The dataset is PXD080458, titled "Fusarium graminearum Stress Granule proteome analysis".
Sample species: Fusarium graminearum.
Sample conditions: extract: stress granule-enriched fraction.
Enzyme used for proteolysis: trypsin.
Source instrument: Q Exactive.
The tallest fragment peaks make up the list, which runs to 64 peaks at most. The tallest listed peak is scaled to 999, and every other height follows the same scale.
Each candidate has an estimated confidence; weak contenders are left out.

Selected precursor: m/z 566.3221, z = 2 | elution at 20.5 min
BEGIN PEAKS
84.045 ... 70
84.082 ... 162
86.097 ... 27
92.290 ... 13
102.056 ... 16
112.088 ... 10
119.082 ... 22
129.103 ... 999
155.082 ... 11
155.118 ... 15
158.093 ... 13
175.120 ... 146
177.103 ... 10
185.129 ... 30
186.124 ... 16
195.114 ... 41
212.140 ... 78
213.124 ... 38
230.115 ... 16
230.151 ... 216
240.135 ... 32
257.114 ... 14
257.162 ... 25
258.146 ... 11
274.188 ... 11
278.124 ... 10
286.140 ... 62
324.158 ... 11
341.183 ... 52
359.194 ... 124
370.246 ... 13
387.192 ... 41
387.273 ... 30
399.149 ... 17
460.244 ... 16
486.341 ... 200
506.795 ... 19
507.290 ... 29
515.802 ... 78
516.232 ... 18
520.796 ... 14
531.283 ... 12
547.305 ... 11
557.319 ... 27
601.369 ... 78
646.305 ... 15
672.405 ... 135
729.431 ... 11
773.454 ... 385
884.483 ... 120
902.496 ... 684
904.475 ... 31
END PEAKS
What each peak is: y1 +R 175.120; y2 +V 274.188; y3 +I 387.273; y4 +V 486.341; y5 +D 601.369; y6 +A 672.405; y7 +T 773.454; y8 +E 902.496; y9++ +K 515.802; b2 +TK 230.151; b3 +E 359.194; b4 +T 460.244; b5 +A 531.283; b6 +D 646.305; y1-NH3 158.093; y2-NH3 257.162; y3-NH3 370.246; y8-H2O 884.483; y9-H2O++ 506.795; y9-NH3++ 507.290; b2-H2O 212.140; b2-NH3 213.124; b3-H2O 341.183; precursor-H2O++ 557.319; internal-KE-H2O 240.135; internal-KE 258.146; internal-ADV 286.140; internal-TADV 387.192; imm E-H2O 84.045; imm K-NH3 84.082; imm L/I 86.097; imm E 102.056; imm R-NH3 112.088
Rank 1: TKETADVIVR (very high, 99%)
Mods: none
Molecular formula: C48H86N14O17
Error: +0.1 ppm
Matched intensity: 69%
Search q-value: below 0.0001